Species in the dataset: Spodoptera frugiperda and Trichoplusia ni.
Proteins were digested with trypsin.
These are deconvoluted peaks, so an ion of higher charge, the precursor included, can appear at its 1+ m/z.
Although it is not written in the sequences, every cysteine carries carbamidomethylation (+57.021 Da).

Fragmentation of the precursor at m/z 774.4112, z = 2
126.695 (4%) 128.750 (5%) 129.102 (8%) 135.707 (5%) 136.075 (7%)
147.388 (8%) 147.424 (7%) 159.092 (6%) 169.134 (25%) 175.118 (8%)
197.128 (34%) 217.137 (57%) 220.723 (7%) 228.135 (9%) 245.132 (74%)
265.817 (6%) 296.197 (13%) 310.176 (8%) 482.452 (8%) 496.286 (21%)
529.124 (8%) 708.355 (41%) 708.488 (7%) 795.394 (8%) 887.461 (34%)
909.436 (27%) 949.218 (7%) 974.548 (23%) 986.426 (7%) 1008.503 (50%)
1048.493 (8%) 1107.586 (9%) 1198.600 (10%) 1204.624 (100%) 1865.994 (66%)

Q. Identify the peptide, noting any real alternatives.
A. MLVPVVNSPN(deam)SVYK (firm, 98%)

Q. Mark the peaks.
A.
310.18: y2
496.29: y4
708.36: y6
795.39: y7
909.44: y8
1008.50: y9
1107.59: y10
1204.62: y11
245.13: b2
129.10: y1-H2O
217.14: a2
169.13: internal-VP-CO
197.13: internal-VP
296.20: internal-VPV
136.08: imm Y

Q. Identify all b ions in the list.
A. b2.

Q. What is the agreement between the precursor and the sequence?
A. The theoretical m/z is 774.4105, which gives an error of +0.9 ppm.

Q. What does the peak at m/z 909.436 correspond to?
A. Ion y8 is the peak at m/z 909.436: the last 8 residues (NSPNSVYK), charge 1+.